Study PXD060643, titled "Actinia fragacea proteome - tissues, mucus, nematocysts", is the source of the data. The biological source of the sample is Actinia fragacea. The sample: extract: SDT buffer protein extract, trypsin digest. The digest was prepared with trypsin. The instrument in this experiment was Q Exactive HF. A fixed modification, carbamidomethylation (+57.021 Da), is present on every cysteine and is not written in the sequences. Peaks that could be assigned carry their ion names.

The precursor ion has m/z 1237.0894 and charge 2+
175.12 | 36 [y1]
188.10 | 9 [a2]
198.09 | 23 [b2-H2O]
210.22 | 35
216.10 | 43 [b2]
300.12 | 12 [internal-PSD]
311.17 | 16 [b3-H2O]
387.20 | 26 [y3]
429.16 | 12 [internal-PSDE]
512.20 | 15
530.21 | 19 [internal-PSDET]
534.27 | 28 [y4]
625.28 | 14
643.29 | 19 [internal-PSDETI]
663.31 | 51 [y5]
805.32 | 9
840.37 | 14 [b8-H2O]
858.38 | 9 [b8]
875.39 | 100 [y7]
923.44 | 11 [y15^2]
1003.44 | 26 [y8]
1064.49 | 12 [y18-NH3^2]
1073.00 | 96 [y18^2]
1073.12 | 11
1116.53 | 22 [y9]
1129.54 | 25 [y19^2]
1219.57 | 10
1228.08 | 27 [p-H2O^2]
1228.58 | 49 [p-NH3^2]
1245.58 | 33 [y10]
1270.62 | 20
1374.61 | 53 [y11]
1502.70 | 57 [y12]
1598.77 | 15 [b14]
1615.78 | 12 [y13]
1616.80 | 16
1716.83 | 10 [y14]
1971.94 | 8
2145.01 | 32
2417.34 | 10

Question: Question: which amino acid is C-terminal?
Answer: R, arginine.

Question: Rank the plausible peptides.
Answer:
1. NTLPSDETIKQ[+0.9840]ELQPDEFPDR 99%

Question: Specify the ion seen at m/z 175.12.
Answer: m/z 175.12 is assigned as y1, that is, the last residue (R), charge 1+.

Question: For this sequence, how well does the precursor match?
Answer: Compared with the calculated m/z (1237.0901), the error amounts to -0.6 ppm.

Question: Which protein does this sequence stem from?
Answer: Microtubule-associated protein futsch-like (LOC116298974, A0A6P8ICI1, Actinia tenebrosa), residues 28 to 48.

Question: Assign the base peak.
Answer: Ion y7 is the peak at m/z 875.39: the last 7 residues (PDEFPDR), charge 1+.